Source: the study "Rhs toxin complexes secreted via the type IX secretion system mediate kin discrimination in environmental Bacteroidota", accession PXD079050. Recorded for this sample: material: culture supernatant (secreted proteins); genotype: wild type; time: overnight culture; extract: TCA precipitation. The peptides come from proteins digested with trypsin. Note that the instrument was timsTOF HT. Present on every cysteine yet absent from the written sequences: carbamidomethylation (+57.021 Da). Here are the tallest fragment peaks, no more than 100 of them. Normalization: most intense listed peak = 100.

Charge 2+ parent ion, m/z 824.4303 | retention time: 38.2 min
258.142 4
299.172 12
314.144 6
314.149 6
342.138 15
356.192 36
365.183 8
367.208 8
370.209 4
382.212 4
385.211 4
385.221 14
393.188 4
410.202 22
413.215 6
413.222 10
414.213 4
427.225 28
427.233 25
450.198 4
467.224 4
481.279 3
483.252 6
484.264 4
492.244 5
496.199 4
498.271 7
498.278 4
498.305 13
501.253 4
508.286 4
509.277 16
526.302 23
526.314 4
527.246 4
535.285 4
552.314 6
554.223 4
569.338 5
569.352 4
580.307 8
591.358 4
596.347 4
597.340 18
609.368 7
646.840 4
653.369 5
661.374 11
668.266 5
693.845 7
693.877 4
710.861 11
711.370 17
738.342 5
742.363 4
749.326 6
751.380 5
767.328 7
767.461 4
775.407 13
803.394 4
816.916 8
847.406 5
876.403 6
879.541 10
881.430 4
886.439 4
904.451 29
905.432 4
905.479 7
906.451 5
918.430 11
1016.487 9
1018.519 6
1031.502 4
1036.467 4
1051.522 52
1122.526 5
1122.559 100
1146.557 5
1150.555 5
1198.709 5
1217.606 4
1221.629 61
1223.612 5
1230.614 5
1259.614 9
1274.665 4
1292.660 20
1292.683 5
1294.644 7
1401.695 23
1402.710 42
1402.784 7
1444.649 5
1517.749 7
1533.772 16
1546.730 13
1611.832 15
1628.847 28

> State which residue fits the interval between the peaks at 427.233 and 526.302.
The spacing of 99.069 matches valine (V), whose residue mass is 99.068.

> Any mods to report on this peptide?
Modifications to report: none.

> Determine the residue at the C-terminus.
Residue: lysine (K).

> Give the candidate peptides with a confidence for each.
1. LNQAVAFENYLHTK | almost certain, 99%

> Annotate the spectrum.
- 299.17: internal-QAV
- 314.14: internal-NQA
- 356.19: b3
- 367.21: y3-H2O
- 370.21: internal-QAVA
- 385.22: y3
- 410.20: b4-NH3
- 413.22: internal-NQAV
- 414.21: internal-YLH
- 427.23: b4
- 481.28: y4-NH3
- 498.31: y4
- 508.29: b5-H2O
- 509.28: b5-NH3
- 526.30: b5
- 554.22: internal-FENY
- 569.34: a6
- 580.31: b6-NH3
- 597.34: b6
- 646.84: y11++
- 661.37: y5
- 710.86: y12++
- 711.37: y12++ M+1
- 742.36: b13-H2O++
- 751.38: b13++
- 775.41: y6
- 886.44: y7-H2O
- 904.45: y7
- 1051.52: y8
- 1122.56: y9
- 1150.56: b10
- 1221.63: y10
- 1274.67: y11-H2O
- 1292.66: y11
- 1402.71: y12-H2O
- 1517.75: y13-NH3